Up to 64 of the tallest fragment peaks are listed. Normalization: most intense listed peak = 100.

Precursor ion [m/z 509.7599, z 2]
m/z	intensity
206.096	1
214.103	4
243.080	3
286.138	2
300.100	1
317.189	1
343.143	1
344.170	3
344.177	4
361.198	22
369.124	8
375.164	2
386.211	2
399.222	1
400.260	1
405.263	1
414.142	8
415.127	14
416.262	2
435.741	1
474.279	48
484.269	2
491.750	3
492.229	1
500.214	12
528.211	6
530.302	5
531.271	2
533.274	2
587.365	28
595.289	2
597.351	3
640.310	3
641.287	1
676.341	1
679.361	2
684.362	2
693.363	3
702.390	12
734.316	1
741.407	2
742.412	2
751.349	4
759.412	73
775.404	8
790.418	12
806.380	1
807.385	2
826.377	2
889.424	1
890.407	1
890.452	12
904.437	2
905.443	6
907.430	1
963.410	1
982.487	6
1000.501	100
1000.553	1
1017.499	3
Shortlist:
1) QMGDIIWR (99%)
Modifications: none
Elemental formula: C45H71N13O12S
Source protein: DNA-directed RNA polymerase subunit beta' (rpoC, B2UQY1)
Fragment annotation: 361.198: y2 | 474.279: y3 | 587.365: y4 | 702.390: y5 | 759.412: y6 | 890.452: y7 | 344.170: y2-NH3 | 741.407: y6-H2O | 243.080: b2-NH3 | 300.100: b3-NH3 | 414.142: b4-H2O | 415.127: b4-NH3 | 528.211: b5-NH3 | 640.310: b6-H2O | 286.138: int(GDI) | 399.222: int(GDII)

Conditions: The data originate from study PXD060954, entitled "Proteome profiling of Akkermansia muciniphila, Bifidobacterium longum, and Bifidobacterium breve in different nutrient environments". The sample material stems from Akkermansia muciniphila ATCC BAA-835. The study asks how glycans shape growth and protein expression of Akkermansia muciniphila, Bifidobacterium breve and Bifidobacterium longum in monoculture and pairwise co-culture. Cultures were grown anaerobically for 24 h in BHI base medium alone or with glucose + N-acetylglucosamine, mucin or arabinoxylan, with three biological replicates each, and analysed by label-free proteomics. Experimental condition: strain: ATCC BAA-835; treatment: monoculture; medium: BHI base medium; material: cell pellet; time: 24 h. The sample was digested using trypsin. Analysis was carried out on timsTOF Pro.